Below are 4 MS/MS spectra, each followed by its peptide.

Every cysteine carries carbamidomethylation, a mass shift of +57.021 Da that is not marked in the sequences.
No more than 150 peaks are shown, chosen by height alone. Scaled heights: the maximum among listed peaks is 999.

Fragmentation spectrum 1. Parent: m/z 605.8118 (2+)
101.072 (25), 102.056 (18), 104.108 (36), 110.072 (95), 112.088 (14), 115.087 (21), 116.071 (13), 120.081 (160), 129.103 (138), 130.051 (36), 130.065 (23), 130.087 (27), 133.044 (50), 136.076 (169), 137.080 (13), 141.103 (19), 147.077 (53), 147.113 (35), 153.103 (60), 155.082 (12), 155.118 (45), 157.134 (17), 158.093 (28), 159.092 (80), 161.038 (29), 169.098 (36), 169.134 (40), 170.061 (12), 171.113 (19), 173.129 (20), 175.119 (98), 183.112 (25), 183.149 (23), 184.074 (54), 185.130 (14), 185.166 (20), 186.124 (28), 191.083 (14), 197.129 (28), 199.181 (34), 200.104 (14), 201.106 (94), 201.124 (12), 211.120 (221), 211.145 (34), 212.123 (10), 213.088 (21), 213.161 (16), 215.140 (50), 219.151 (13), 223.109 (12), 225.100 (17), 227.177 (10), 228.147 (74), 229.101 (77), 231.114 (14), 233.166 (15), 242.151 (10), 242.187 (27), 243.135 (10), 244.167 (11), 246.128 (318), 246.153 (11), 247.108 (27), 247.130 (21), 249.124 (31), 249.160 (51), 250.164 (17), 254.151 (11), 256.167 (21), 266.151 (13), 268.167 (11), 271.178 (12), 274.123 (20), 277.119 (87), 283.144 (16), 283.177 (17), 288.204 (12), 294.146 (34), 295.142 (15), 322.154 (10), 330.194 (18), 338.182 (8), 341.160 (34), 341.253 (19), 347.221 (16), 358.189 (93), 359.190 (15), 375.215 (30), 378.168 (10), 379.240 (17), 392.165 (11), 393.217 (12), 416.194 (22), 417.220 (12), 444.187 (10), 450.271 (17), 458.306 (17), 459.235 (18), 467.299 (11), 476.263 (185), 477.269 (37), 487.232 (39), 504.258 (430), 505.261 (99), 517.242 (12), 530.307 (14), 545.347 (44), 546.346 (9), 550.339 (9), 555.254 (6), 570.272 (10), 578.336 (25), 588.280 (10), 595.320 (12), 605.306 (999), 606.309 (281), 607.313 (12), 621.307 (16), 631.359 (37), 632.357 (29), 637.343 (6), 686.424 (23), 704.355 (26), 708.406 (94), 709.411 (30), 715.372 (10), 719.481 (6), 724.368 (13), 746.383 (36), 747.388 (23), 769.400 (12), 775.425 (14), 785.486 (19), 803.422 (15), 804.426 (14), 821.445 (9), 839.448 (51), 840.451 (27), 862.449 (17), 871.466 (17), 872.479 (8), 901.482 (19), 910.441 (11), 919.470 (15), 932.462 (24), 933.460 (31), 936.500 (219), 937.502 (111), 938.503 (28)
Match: CLPMYSGLLR with an M+1 precursor
Confidence: 99%
Lower-ranked matches: nothing close
Modified residues: only the fixed ones
Molecular formula: C53H88N14O14S2
Matched intensity: 21%
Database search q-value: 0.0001
Peak identities: 112.088 = imm(R-NH3) | 133.044 = a1 | 136.076 = imm(Y) | 137.080 = imm(Y) M+1 | 158.093 = y1-NH3 | 175.119 = y1 | 246.128 = a2 | 247.130 = a2 M+1 | 271.178 = y2-NH3 | 274.123 = b2 | 288.204 = y2 | 392.165 = int PMY | 458.306 = y4 | 545.347 = y5 | 546.346 = y5 M+1 | 708.406 = y6 | 709.411 = y6 M+1 | 839.448 = y7 | 840.451 = y7 M+1 | 919.470 = y8-NH3 | 936.500 = y8 | 937.502 = y8 M+1 | 938.503 = y8 M+2

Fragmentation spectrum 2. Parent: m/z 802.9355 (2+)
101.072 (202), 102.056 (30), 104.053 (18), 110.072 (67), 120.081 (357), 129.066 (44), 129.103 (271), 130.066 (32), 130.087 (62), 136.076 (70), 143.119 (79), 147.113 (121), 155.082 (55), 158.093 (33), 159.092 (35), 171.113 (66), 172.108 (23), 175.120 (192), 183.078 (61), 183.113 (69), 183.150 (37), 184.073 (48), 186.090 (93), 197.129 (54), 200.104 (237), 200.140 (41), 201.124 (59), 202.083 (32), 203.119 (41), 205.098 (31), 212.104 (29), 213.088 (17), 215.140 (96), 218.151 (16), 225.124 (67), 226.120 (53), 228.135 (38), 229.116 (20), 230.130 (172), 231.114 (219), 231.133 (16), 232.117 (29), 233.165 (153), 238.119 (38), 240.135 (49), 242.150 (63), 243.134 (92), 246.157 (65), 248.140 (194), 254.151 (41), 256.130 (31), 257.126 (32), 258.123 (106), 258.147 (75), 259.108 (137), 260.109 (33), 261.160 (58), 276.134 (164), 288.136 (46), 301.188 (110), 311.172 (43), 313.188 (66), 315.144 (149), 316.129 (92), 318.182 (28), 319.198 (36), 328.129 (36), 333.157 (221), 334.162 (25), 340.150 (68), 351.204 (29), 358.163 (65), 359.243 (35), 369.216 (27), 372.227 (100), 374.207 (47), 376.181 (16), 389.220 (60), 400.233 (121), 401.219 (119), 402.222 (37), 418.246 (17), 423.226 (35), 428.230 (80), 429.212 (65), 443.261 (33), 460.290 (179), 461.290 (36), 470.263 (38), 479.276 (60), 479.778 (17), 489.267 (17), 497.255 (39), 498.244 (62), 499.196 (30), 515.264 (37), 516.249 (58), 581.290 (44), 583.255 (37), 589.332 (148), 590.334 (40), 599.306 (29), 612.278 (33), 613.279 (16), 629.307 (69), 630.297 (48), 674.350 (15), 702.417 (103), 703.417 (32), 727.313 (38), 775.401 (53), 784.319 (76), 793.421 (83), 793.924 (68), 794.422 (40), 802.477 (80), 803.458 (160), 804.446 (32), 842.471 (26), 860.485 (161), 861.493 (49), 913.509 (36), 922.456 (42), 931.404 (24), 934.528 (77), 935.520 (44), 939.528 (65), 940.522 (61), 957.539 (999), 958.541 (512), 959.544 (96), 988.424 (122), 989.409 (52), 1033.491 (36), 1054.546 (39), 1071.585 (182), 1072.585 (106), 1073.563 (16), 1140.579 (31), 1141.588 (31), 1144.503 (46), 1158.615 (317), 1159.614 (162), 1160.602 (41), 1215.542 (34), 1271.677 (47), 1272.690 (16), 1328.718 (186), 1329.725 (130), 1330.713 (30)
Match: QFGLSNPGTIETIAR with an M+1 precursor
Confidence: 90%
Lower-ranked matches: nothing close
Modified residues: none
Molecular formula: C70H114N20O23
Matched intensity: 61%
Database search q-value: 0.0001
Peak identities: 101.072 = a1 | 102.056 = imm(E) | 120.081 = imm(F) | 143.119 = int GL-CO | 155.082 = int PG | 158.093 = y1-NH3 | 171.113 = int GL | 175.120 = y1 | 183.113 = int LS-H2O | 184.073 = int SN-H2O | 197.129 = int TI-H2O | 201.124 = int LS | 202.083 = int SN | 205.098 = int FG | 212.104 = int NP | 215.140 = int TI | 225.124 = int IE-H2O | 238.119 = int PGT-H2O | 240.135 = int GLS-H2O | 243.134 = int IE | 246.157 = y2 | 248.140 = a2 | 256.130 = int PGT | 258.123 = b2-H2O | 258.147 = int GLS | 259.108 = b2-NH3 | 260.109 = b2-NH3 M+1 | 276.134 = b2 | 315.144 = b3-H2O | 316.129 = b3-NH3 | 318.182 = int FGL | 333.157 = b3 | 334.162 = b3 M+1 | 359.243 = y3 | 369.216 = int PGTI | 428.230 = b4-H2O | 429.212 = b4-NH3 | 443.261 = y4-NH3 | 460.290 = y4 | 461.290 = y4 M+1 | 470.263 = y9-H2O++ | 479.276 = y9++ | 479.778 = y9++ M+1 | 515.264 = b5-H2O | 516.249 = b5-NH3 | 589.332 = y5 | 590.334 = y5 M+1 | 599.306 = int PGTIET | 629.307 = b6-H2O | 630.297 = b6-NH3 | 702.417 = y6 | 703.417 = y6 M+1 | 793.421 = precursor-H2O++ | 793.924 = precursor-H2O++ M+1 | 794.422 = precursor-H2O++ M+2 | 842.471 = y8-H2O | 860.485 = y8 | 861.493 = y8 M+1 | 939.528 = y9-H2O | 957.539 = y9 | 958.541 = y9 M+1 | 959.544 = y9 M+2 | 1054.546 = y10-NH3 | 1071.585 = y10 | 1072.585 = y10 M+1 | 1158.615 = y11 | 1159.614 = y11 M+1 | 1328.718 = y13 | 1329.725 = y13 M+1

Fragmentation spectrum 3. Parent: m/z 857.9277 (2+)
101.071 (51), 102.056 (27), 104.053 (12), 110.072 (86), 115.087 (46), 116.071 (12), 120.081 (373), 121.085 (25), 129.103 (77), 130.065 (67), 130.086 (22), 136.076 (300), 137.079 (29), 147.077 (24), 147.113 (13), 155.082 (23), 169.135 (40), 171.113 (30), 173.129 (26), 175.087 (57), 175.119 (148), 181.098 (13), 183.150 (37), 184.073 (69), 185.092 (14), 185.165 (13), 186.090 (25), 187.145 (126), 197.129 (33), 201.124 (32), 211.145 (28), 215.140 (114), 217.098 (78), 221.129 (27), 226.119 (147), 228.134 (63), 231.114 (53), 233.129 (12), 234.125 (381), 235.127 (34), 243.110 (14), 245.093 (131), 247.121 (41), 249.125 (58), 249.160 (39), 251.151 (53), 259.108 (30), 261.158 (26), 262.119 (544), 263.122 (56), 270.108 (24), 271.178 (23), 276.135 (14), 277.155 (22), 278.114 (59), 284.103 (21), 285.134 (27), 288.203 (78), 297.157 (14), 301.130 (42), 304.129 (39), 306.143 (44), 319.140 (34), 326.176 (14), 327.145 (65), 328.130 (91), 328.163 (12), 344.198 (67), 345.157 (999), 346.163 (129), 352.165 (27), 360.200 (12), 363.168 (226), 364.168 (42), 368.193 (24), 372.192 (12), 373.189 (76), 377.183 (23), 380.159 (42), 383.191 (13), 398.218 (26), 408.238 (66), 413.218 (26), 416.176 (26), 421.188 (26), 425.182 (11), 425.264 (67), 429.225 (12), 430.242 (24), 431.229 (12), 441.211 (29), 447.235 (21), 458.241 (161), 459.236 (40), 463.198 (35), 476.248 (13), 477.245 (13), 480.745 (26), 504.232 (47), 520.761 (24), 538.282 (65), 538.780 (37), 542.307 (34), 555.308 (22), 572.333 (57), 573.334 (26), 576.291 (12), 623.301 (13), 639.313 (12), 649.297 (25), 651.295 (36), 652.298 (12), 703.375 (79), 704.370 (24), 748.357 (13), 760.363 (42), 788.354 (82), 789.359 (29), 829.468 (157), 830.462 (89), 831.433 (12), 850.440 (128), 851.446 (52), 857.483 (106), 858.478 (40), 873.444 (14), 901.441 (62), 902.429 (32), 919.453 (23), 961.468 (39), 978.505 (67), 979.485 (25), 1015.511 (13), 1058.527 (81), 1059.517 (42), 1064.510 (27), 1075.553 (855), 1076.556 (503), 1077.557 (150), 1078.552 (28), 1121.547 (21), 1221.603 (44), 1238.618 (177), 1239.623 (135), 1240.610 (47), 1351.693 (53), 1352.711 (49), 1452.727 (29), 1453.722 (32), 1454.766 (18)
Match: NFTLYPQFMFHLR with an M+1 precursor
Confidence: 99%
Lower-ranked matches: nothing close
Modified residues: none
Molecular formula: C83H116N20O18S
Matched intensity: 72%
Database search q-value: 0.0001
Peak identities: 101.071 = imm(Q) | 104.053 = imm(M) | 110.072 = imm(H) | 120.081 = imm(F) | 121.085 = imm(F) M+1 | 136.076 = imm(Y) | 137.079 = imm(Y) M+1 | 175.119 = y1 | 187.145 = int TL-CO | 197.129 = int TL-H2O | 215.140 = int TL | 221.129 = int FT-CO | 226.119 = int PQ | 231.114 = int FT-H2O | 234.125 = a2 | 235.127 = a2 M+1 | 245.093 = b2-NH3 | 249.125 = int FT | 249.160 = int LY-CO | 251.151 = int HL | 262.119 = b2 | 263.122 = b2 M+1 | 271.178 = y2-NH3 | 276.135 = int QF | 277.155 = int LY | 285.134 = int FH | 288.203 = y2 | 345.157 = b3-H2O | 346.163 = b3-H2O M+1 | 363.168 = b3 | 364.168 = b3 M+1 | 373.189 = int PQF | 398.218 = int FHL | 408.238 = y3-NH3 | 416.176 = int MFH | 425.264 = y3 | 458.241 = b4-H2O | 476.248 = b4 | 504.232 = int PQFM | 538.282 = y8++ | 538.780 = y8++ M+1 | 555.308 = y4-NH3 | 572.333 = y4 | 573.334 = y4 M+1 | 639.313 = b5 | 651.295 = int PQFMF | 652.298 = int PQFMF M+1 | 703.375 = y5 | 788.354 = int PQFMFH | 789.359 = int PQFMFH M+1 | 850.440 = y6 | 851.446 = y6 M+1 | 961.468 = y7-NH3 | 978.505 = y7 | 1058.527 = y8-NH3 | 1075.553 = y8 | 1076.556 = y8 M+1 | 1077.557 = y8 M+2 | 1078.552 = y8 M+3 | 1221.603 = y9-NH3 | 1238.618 = y9 | 1239.623 = y9 M+1 | 1351.693 = y10

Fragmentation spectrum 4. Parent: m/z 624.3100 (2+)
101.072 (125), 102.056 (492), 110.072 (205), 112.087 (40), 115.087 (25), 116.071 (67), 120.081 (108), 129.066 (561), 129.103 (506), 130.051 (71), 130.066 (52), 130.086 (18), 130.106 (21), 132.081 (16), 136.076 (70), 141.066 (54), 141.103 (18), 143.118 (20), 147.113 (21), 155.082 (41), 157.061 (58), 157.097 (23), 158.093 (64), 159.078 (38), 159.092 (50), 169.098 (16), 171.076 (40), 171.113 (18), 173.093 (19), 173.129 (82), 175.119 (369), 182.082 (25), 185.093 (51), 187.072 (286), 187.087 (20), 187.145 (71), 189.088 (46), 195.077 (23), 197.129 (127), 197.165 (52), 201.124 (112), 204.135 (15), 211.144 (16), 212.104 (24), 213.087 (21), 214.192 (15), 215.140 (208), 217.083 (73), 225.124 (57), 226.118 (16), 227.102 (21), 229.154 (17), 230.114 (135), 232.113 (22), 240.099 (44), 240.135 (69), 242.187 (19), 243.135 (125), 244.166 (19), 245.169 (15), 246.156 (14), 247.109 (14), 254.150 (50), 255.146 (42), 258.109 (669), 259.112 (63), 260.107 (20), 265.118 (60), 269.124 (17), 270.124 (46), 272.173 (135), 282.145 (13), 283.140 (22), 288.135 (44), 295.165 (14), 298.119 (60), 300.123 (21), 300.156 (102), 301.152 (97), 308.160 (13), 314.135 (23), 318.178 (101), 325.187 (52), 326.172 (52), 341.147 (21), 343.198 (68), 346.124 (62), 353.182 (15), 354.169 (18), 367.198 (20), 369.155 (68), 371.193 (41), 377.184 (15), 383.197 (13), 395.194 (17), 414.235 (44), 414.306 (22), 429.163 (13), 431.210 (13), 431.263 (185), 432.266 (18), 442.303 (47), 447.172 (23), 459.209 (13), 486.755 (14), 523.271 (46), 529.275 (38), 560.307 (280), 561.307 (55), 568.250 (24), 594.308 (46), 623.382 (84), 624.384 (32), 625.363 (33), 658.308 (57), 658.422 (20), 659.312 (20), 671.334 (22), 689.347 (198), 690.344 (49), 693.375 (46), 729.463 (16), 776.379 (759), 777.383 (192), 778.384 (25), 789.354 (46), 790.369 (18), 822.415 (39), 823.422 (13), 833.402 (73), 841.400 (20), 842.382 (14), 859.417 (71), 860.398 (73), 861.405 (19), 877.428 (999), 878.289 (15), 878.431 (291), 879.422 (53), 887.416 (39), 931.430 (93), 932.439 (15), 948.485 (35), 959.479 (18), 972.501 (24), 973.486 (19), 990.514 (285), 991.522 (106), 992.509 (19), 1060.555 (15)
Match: AGELTSEELE[Methyl]R
Confidence: 90%
Lower-ranked matches: nothing close
Modified residues: methylation on E10
Molecular formula: C51H86N14O22
Matched intensity: 66%
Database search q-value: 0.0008
Peak identities: 101.072 = a2 | 102.056 = imm(E) | 112.087 = imm(R-NH3) | 129.066 = b2 | 158.093 = y1-NH3 | 159.078 = int GE-CO | 171.076 = int TS-H2O | 175.119 = y1 | 187.072 = int GE | 187.145 = int LT-CO | 189.088 = int TS | 197.129 = int LT-H2O | 215.140 = int LT | 217.083 = int SE | 225.124 = int EL-H2O | 230.114 = a3 | 240.099 = b3-H2O | 243.135 = int EL | 258.109 = b3 | 259.112 = b3 M+1 | 282.145 = int GEL-H2O | 300.156 = int GEL | 301.152 = y2-NH3 | 318.178 = y2 | 343.198 = a4 | 346.124 = int SEE | 353.182 = b4-H2O | 371.193 = b4 | 414.235 = y3-NH3 | 431.263 = y3 | 432.266 = y3 M+1 | 447.172 = int TSEE | 459.209 = int SEEL | 486.755 = y8-H2O++ | 560.307 = y4 | 561.307 = y4 M+1 | 671.334 = y5-H2O | 689.347 = y5 | 690.344 = y5 M+1 | 776.379 = y6 | 777.383 = y6 M+1 | 778.384 = y6 M+2 | 859.417 = y7-H2O | 860.398 = y7-NH3 | 861.405 = y7-NH3 M+1 | 877.428 = y7 | 878.431 = y7 M+1 | 972.501 = y8-H2O | 973.486 = y8-NH3 | 990.514 = y8 | 991.522 = y8 M+1

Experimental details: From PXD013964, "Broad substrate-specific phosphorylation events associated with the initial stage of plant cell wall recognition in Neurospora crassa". This one is from Neurospora crassa. Sample conditions: strain: FGSC 2489; genotype: wild type; medium: Vogel's salts, pre-grown on 2% sucrose; treatment: cellobiose; dose: 0.5%; time: 2 minute. The digestion used trypsin. The instrument was Q Exactive.